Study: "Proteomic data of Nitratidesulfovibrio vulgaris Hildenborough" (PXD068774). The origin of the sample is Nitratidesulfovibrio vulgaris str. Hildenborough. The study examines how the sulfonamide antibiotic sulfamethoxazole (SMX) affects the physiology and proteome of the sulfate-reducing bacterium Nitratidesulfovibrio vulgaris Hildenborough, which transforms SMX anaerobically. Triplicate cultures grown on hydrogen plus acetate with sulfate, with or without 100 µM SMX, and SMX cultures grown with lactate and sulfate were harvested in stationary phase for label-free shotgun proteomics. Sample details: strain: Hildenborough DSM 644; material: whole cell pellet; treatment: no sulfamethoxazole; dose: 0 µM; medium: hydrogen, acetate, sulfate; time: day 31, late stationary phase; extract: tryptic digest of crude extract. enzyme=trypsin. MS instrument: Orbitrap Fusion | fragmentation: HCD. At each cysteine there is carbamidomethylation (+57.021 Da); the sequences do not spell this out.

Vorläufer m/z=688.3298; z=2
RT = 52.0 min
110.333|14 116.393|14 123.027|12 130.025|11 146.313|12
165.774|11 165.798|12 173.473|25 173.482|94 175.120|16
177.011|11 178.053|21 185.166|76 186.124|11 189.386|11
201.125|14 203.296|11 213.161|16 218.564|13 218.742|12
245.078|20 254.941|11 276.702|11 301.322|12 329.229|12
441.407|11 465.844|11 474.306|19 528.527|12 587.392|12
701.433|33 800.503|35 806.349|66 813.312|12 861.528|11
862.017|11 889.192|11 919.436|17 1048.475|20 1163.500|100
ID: LVDELNELCDR (99%)
Mods: only the fixed ones | Formula: C56H94N16O22S | Mass error: +0.1 ppm | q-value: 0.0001 | From protein: Dihydroorotate dehydrogenase (pyrD, Q725V9) | Protein's organism: Nitratidesulfovibrio vulgaris | Precursor neutral mass: 1374.645 Da | Residues the ladder does not order: L1-V2, N6-D10
Annotated peaks:
110.333|14(?) 116.393|14(?) 123.027|12(?) 130.025|11(?) 146.313|12(?)
165.774|11(?) 165.798|12(?) 173.473|25(?) 173.482|94(?) 175.120|16(y1)
177.011|11(?) 178.053|21(?) 185.166|76(a2) 186.124|11(?) 189.386|11(?)
201.125|14(?) 203.296|11(?) 213.161|16(b2) 218.564|13(?) 218.742|12(?)
245.078|20(?) 254.941|11(?) 276.702|11(?) 301.322|12(?) 329.229|12(?)
441.407|11(?) 465.844|11(?) 474.306|19(?) 528.527|12(?) 587.392|12(?)
701.433|33(?) 800.503|35(?) 806.349|66(y6) 813.312|12(?) 861.528|11(?)
862.017|11(?) 889.192|11(?) 919.436|17(y7) 1048.475|20(y8) 1163.500|100(y9)
Probably co-isolated: EVAEM[Oxidation]VNIISVR/2 at m/z 688.37, with y4 474.31, y5 587.39, y6 701.43, y7 800.50